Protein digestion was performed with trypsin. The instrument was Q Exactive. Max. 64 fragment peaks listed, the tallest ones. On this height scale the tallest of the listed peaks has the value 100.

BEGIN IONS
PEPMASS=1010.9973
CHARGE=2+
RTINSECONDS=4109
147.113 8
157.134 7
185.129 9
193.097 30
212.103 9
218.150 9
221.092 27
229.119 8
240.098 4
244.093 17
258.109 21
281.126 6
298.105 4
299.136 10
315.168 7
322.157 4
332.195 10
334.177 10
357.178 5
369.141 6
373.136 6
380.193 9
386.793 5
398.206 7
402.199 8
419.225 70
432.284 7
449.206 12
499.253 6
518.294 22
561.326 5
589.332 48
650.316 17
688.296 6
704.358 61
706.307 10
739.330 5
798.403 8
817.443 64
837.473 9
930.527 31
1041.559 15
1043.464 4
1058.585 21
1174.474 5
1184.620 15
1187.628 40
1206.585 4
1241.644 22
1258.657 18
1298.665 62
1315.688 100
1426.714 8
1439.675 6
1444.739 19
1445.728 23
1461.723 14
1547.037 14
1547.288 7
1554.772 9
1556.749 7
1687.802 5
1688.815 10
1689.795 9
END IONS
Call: GYIDQEGAEQIIDAVSNAK [near certain]
Elemental formula: C86H137N23O33 | Calculated monoisotopic mass: 2019.9749 Da | Precursor mass error: +2.5 ppm | Share of listed intensity explained: 77% | Cleavages seen: 17 of 18 | Observed mass: 2019.980 Da | Residues whose order the peaks leave open: G1-Y2
Labelled peaks: 147.113 (y1) | 193.097 (a2) | 218.150 (y2) | 221.092 (b2) | 229.119 (int ID) | 240.098 (int QE-H2O) | 244.093 (int DQ) | 258.109 (int QE) | 315.168 (y3-NH3) | 332.195 (y3) | 334.177 (b3) | 357.178 (int IDQ) | 373.136 (int DQE) | 402.199 (y4-NH3) | 419.225 (y4) | 449.206 (b4) | 518.294 (y5) | 589.332 (y6) | 688.296 (b6-H2O) | 704.358 (y7) | 706.307 (b6) | 817.443 (y8) | 930.527 (y9) | 1041.559 (y10-NH3) | 1058.585 (y10) | 1187.628 (y11) | 1241.644 (y12-NH3) | 1258.657 (y12) | 1298.665 (y13-NH3) | 1315.688 (y13) | 1426.714 (y14-H2O) | 1444.739 (y14) | 1554.772 (y15-H2O) | 1687.802 (y16) | 1689.795 (b16)